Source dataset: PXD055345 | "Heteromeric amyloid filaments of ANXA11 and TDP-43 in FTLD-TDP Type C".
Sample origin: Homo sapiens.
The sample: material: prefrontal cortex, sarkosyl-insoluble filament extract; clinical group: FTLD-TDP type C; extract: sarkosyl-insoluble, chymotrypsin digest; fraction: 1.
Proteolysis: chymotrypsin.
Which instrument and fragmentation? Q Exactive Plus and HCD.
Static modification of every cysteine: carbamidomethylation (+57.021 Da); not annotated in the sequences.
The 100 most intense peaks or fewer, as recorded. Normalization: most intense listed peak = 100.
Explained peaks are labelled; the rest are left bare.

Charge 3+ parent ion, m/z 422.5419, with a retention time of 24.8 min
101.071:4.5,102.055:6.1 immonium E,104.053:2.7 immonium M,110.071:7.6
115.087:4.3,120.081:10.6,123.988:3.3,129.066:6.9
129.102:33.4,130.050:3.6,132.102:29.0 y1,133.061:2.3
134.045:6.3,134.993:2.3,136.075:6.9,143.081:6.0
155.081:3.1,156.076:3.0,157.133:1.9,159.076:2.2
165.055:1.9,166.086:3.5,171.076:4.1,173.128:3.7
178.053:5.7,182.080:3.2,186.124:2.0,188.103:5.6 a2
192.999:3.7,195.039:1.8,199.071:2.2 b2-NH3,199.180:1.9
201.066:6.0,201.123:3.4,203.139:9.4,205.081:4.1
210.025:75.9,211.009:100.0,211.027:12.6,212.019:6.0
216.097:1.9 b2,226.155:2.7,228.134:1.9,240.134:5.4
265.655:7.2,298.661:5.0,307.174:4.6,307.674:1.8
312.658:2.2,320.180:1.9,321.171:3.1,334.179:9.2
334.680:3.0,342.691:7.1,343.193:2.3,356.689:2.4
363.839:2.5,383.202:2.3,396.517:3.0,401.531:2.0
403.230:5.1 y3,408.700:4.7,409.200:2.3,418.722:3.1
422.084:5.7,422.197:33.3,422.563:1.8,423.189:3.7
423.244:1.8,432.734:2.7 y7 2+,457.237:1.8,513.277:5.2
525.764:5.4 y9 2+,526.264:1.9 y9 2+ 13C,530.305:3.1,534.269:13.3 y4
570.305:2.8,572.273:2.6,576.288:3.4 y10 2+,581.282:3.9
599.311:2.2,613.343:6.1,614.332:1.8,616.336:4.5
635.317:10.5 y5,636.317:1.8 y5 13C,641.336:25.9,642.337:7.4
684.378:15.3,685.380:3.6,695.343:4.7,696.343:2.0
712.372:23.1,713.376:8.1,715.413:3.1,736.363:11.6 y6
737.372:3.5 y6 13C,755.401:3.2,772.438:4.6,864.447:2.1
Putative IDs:
1. NTGEKTTMRDL [firm, 99%]
Modified residues: none
Chemical formula: C50H88N16O20S
Error: -3.4 ppm
Matched intensity: 15%
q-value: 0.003
Protein: Syntaxin-binding protein 1 (STXBP1, P61764)
Protein's organism: Homo sapiens
Neutral mass: 1264.604 Da
Specificity: one end was not made by the enzyme